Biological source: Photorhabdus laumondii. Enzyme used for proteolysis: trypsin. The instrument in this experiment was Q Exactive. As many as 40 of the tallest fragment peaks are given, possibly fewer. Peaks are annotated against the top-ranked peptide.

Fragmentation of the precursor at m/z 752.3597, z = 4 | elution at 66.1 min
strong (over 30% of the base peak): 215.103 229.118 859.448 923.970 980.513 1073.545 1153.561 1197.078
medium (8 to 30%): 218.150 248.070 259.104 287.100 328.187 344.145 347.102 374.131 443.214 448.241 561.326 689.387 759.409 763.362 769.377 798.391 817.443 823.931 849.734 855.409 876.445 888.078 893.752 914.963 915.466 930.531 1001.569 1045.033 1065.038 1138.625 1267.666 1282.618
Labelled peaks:
ion	m/z
y2	218.150
y4	448.241
y5	561.326
y6	689.387
y7	817.443
y8	930.531
y9	1001.569
y10	1138.625
y11	1267.666
y13 2+	759.409
y14 2+	823.931
y15 2+	859.448
y16 2+	923.970
y17 2+	980.513
y18 2+	1045.033
y19 2+	1073.545
y20 2+	1153.561
y20 3+	769.377
y21 2+	1197.078
y21 3+	798.391
y23 2+	1282.618
y23 3+	855.409
y24 3+	893.752
b2	215.103
b3	328.187
b4	443.214
y16-H2O 2+	914.963
y16-NH3 2+	915.466
y19-NH3 2+	1065.038
internal DL	229.118
internal SC[Carbamidomethyl]	248.070
internal GNS	259.104
internal DGN	287.100
internal DLD	344.145
internal C[Carbamidomethyl]GE	347.102
internal DGNS	374.131
Putative peptide: VDLDGNSC[Carbamidomethyl]GELEAEHIEHALQQLTEAK (confident)
PTMs: carbamidomethylation on C8
Molecular formula: C125H200N36O48S
Precursor mass error: +2.0 ppm
Intensity explained: 94%
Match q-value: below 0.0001
Protein: RNA chaperone ProQ (proQ, Q7N3N2)
Position in protein: 81-107
Measured neutral mass: 3005.410 Da
Residues whose order the peaks leave open: V1-D2, G5-N6, H15-I16, T24-E25, A26-K27